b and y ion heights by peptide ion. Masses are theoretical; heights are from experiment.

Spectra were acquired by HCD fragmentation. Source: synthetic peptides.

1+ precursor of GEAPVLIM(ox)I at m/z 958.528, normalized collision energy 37
187.071 35 b(2)
258.108 60 b(3)
279.137 100 y(2)
355.161 37 b(4)
392.221 21 y(3)
454.230 29 b(5)
505.305 2 y(4)
567.314 26 b(6)
680.398 5 b(7)
701.427 5 y(6)

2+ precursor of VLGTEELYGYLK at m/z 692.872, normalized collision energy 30
147.113 6 y(1)
213.160 34 b(2)
260.197 6 y(2)
270.181 8 b(3)
371.229 2 b(4)
423.260 5 y(3)
480.282 18 y(4)
558.285 1 y(9)^2+
629.314 2 b(6)
643.345 29 y(5)
756.429 15 y(6)
885.472 21 y(7)
1014.514 21 y(8)
1115.562 11 y(9)
1125.546 2 b(10)
1172.583 100 y(10)
1285.667 9 y(11)

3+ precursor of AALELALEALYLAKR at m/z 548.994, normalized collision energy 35
143.081 51 b(2)
175.119 27 y(1)
244.171 2 y(4)^2+
256.166 34 b(3)
303.214 13 y(2)
325.703 7 y(5)^2+
374.251 31 y(3)
382.245 9 y(6)^2+
385.208 37 b(4)
417.763 18 y(7)^2+
482.285 28 y(8)^2+
487.335 41 y(4)
498.292 19 b(5)
538.827 58 y(9)^2+
569.329 4 b(6)
574.345 83 y(10)^2+
630.887 100 y(11)^2+
650.398 72 y(5)
682.413 1 b(7)
695.409 62 y(12)^2+
751.951 28 y(13)^2+
763.482 42 y(6)
787.469 6 y(14)^2+
811.456 2 b(8)
834.520 63 y(7)
882.493 1 b(9)
963.562 63 y(8)
1076.646 31 y(9)
1147.683 22 y(10)
1260.767 6 y(11)